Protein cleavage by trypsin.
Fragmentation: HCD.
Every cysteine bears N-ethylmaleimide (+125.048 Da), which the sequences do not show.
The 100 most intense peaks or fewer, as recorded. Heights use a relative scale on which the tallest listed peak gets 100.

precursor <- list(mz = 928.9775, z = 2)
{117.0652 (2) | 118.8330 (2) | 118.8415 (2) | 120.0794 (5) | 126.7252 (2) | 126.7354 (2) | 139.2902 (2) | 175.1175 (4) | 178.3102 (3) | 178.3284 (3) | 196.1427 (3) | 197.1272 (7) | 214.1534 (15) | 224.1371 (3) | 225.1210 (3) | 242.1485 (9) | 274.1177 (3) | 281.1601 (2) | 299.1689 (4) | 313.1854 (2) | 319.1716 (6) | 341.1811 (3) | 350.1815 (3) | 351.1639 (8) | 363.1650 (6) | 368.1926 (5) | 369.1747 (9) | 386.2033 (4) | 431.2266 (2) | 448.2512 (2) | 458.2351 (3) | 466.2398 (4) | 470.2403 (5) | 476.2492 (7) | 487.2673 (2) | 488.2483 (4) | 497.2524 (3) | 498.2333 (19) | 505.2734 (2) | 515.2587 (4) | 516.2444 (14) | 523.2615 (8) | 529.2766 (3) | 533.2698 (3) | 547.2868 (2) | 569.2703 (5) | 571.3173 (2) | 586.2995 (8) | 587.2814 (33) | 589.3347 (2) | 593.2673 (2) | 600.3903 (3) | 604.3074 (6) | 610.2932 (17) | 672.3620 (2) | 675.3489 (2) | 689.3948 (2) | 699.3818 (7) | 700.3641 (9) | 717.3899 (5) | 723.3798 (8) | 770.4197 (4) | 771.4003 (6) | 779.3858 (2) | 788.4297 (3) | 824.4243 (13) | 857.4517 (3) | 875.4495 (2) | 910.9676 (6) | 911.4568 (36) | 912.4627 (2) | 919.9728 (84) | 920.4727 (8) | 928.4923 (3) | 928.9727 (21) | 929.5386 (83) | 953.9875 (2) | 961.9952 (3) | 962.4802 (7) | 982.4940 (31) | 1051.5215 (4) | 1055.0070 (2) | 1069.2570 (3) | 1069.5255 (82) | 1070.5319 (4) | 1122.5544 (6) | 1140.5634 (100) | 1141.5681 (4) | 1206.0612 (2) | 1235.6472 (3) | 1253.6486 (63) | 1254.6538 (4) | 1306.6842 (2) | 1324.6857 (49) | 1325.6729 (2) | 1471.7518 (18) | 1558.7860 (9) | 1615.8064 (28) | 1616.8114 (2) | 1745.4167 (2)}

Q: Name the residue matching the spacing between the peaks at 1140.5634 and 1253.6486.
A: The interval measures 113.0852 and matches leucine or isoleucine (L/I), residue mass 113.0841.

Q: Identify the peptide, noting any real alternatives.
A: QLGSFALASASTISGFGSR
Posterior probability: 99%
Could also be: nothing close

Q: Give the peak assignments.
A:
| m/z | ion |
|---|---|
| 120.08 | immonium F |
| 175.12 | y1 |
| 214.15 | a2 |
| 224.14 | b2-H2O |
| 225.12 | b2-NH3 |
| 242.15 | b2 |
| 281.16 | b3-H2O |
| 299.17 | b3 |
| 319.17 | y3 |
| 363.17 | int. GSFA |
| 368.19 | b4-H2O |
| 369.17 | b4-NH3 |
| 386.20 | b4 |
| 466.24 | y4 |
| 505.27 | a5 |
| 515.26 | b5-H2O |
| 516.24 | b5-NH3 |
| 523.26 | y5 |
| 533.27 | b5 |
| 586.30 | b6-H2O |
| 587.28 | b6-NH3 |
| 593.27 | y6-NH3 |
| 604.31 | b6 |
| 610.29 | y6 |
| 689.39 | a7 |
| 699.38 | b7-H2O |
| 700.36 | b7-NH3 |
| 717.39 | b7 |
| 723.38 | y7 |
| 770.42 | b8-H2O |
| 771.40 | b8-NH3 |
| 788.43 | b8 |
| 824.42 | y8 |
| 857.45 | b9-H2O |
| 911.46 | y9 |
| 912.46 | y9+i |
| 919.97 | precursor-H2O^2 |
| 920.47 | precursor-H2O^2+i |
| 928.97 | precursor^2 |
| 982.49 | y10 |
| 1051.52 | y11-H2O |
| 1069.53 | y11 |
| 1070.53 | y11+i |
| 1122.55 | y12-H2O |
| 1140.56 | y12 |
| 1141.57 | y12+i |
| 1235.65 | y13-H2O |
| 1253.65 | y13 |
| 1254.65 | y13+i |
| 1306.68 | y14-H2O |
| 1324.69 | y14 |
| 1471.75 | y15 |
| 1558.79 | y16 |
| 1615.81 | y17 |
| 1616.81 | y17+i |

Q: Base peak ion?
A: m/z 1140.5634 corresponds to y12, i.e. the last 12 residues (ASASTISGFGSR), charge 1+.

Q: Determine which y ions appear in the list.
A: y1, y3, y4, y5, y6, y7, y8, y9, y10, y11, y12, y13, y14, y15, y16 and y17.

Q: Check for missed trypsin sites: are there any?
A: No.